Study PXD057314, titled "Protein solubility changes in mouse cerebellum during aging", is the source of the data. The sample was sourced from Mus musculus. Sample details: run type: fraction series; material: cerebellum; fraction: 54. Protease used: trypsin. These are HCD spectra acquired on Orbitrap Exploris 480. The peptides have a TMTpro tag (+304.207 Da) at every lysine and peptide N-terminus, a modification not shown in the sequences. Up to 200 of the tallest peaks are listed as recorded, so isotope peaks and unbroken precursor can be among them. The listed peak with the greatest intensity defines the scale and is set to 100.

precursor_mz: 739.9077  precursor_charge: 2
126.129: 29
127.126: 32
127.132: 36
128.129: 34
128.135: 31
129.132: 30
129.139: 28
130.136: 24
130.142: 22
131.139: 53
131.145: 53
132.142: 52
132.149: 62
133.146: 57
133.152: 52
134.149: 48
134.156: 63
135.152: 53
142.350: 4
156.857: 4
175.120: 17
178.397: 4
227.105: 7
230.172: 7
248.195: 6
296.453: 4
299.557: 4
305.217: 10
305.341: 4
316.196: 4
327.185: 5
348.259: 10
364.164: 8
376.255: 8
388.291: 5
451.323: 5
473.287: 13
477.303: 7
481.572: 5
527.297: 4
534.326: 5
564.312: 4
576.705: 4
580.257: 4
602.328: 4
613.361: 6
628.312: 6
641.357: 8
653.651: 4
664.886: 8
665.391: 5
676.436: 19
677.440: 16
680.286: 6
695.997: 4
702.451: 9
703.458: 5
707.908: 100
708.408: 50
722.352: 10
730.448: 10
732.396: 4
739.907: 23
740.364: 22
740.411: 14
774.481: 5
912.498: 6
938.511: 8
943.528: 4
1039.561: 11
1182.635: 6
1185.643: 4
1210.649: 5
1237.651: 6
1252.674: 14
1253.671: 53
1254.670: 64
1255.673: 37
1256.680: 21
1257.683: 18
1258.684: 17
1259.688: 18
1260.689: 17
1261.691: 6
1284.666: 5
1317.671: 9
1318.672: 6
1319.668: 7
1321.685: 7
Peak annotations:
mz,ion
126.13,reporter ion
127.13,reporter ion
127.13,reporter ion
128.13,reporter ion
128.14,reporter ion
129.13,reporter ion
129.14,reporter ion
130.14,reporter ion
130.14,reporter ion
131.14,reporter ion
131.15,reporter ion
132.14,reporter ion
132.15,reporter ion
133.15,reporter ion
133.15,reporter ion
134.15,reporter ion
134.16,reporter ion
135.15,reporter ion
175.12,y1+
305.22,intact tag
348.26,a1+
376.26,b1+
473.29,y4+
477.30,b2+
534.33,b3+
602.33,y5+
702.45,a5+
703.46,a5+ 13C
707.91,precursor-CH4SO++
708.41,precursor-CH4SO++ 13C
730.45,b5+
739.91,precursor++
740.41,precursor++ 13C
938.51,y9-CH4SO+
1039.56,y10-CH4SO+
Peptide candidates: {"ATGPVM(ox)EQAVR": "90%"}
Formula: C56[13C]7H108N16[15N]2O20S; Error: +8.4 ppm; Precursor neutral mass: 1477.801 Da